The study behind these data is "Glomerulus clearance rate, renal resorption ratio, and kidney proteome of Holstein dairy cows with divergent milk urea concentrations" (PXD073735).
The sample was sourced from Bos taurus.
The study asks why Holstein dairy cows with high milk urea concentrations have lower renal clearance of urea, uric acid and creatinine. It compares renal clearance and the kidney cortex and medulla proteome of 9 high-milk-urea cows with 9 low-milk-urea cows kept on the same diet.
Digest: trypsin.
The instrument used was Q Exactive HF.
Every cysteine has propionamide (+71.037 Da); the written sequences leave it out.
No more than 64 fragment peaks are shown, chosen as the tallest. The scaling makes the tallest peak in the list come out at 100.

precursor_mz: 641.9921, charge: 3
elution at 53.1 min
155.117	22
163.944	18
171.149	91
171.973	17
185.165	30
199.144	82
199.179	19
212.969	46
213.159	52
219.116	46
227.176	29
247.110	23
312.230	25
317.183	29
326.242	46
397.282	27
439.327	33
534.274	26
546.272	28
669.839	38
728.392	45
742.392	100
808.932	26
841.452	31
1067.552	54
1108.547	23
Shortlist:
  VVIACEGNPEVPVHFDK: 90%
Formula: C86H134N22O26S
Monoisotopic mass: 1922.9560 Da
Intensity explained: 51%
Bonds covered: 6 of 16
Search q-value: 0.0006
From protein: Ribonuclease 4 (RNASE4, P15467)
Taxon: Bos taurus
Residues whose order the peaks leave open: A4-N8, P9-E10, P12-V13, H14-K17
Marked peaks: 171.149 a2, 185.165 int VI-CO, 199.144 b2, 213.159 int VI, 312.230 b3, 534.274 y9^2, 546.272 y4, 742.392 y6, 841.452 y7, 1067.552 y9